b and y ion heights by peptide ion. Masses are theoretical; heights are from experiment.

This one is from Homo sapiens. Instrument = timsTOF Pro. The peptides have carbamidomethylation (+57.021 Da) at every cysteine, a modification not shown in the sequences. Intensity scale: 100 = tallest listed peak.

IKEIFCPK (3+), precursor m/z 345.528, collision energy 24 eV
242.186 (66)[b2] 244.166 (100)[y2] 276.136 (70)[y4^2+] 371.229 (82)[b3] 404.196 (95)[y3]
484.313 (78)[b4] 551.265 (79)[y4] 664.349 (41)[y5]

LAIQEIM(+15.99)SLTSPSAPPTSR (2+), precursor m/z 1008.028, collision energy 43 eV
262.151 (18)[y2] 426.271 (17)[b4] 460.251 (42)[y4] 555.314 (23)[b5] 557.304 (100)[y5]
628.341 (21)[y6] 668.398 (21)[b6] 715.373 (26)[y7] 812.426 (90)[y8] 815.433 (21)[b7]
899.458 (27)[y9] 902.465 (20)[b8] 1000.506 (18)[y10] 1015.549 (18)[b9] 1113.590 (16)[y11]
1116.597 (11)[b10] 1200.622 (8)[y12] 1203.629 (11)[b11] 1347.657 (4)[y13] 1458.751 (4)[b14]
1460.741 (14)[y14] 1589.784 (4)[y15]

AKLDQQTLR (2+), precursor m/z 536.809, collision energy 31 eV
288.203 (93)[y2] 313.223 (52)[b3] 389.251 (46)[y3] 428.250 (57)[b4] 517.309 (72)[y4]
556.309 (21)[b5] 645.368 (68)[y5] 760.395 (77)[y6] 873.479 (100)[y7] 1001.574 (18)[y8]

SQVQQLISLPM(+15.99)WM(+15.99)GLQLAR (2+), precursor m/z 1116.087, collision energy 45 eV
315.166 (61)[b3] 359.240 (40)[y3] 443.225 (32)[b4] 487.299 (47)[y4] 571.283 (76)[b5]
657.404 (42)[y6] 684.367 (100)[b6] 797.452 (60)[b7] 804.440 (23)[y7] 884.484 (39)[b8]
990.519 (54)[y8] 997.568 (36)[b9] 1094.620 (9)[b10] 1234.607 (55)[y10] 1347.691 (36)[y11]
1434.723 (55)[y12] 1574.771 (18)[b13]

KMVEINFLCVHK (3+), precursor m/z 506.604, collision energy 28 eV
260.143 (27)[b2] 284.172 (100)[y2] 459.237 (100)[y7^2+] 488.254 (13)[b4] 543.271 (58)[y4]
601.338 (68)[b5] 656.355 (64)[y5] 715.381 (44)[b6] 862.449 (49)[b7] 917.466 (13)[y7]
1159.593 (36)[y9]

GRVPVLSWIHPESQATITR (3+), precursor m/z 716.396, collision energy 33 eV
501.764 (47)[y9^2+] 570.294 (100)[y10^2+] 573.333 (95)[b10^2+] 626.836 (40)[y11^2+] 689.394 (39)[y6]
709.436 (30)[b7] 776.426 (31)[y7] 905.469 (26)[y8] 1002.521 (10)[y9] 1139.580 (41)[y10]
1145.658 (32)[b10]

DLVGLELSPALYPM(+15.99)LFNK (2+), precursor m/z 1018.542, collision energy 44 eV
229.118 (46)[b2] 328.187 (49)[b3] 385.208 (100)[b4] 408.224 (40)[y3] 498.292 (51)[b5]
521.308 (41)[y4] 627.335 (43)[b6] 740.419 (18)[b7] 765.396 (61)[y6] 827.451 (51)[b8]
928.460 (54)[y7] 1041.544 (32)[y8] 1108.625 (40)[b11] 1209.634 (40)[y10] 1271.688 (28)[b12]
1296.666 (17)[y11] 1409.750 (15)[y12] 1538.792 (15)[y13]

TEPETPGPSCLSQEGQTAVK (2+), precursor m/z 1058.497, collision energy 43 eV
231.098 (96)[b2] 328.150 (100)[b3] 418.266 (47)[y4] 457.193 (13)[b4] 558.241 (66)[b5]
603.346 (27)[y6] 712.315 (64)[b7] 732.389 (12)[y7] 860.447 (29)[y8] 896.400 (12)[b9]
947.479 (34)[y9] 1056.430 (11)[b10] 1060.563 (87)[y10] 1404.679 (12)[y13] 1558.753 (34)[y15]

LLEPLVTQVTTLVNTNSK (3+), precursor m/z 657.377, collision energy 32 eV
227.175 (55)[b2] 234.145 (44)[y2] 348.188 (58)[y3] 356.218 (40)[b3] 388.219 (49)[y7^2+]
438.743 (39)[y8^2+] 449.235 (36)[y4] 453.271 (31)[b4] 563.278 (100)[y5] 566.355 (38)[b5]
662.347 (95)[y6] 665.423 (76)[b6] 766.471 (24)[b7] 775.431 (88)[y7] 807.957 (43)[y15^2+]
876.479 (57)[y8] 894.529 (55)[b8] 977.526 (64)[y9] 993.598 (20)[b9] 1076.595 (32)[y10]
1204.653 (6)[y11] 1305.701 (28)[y12]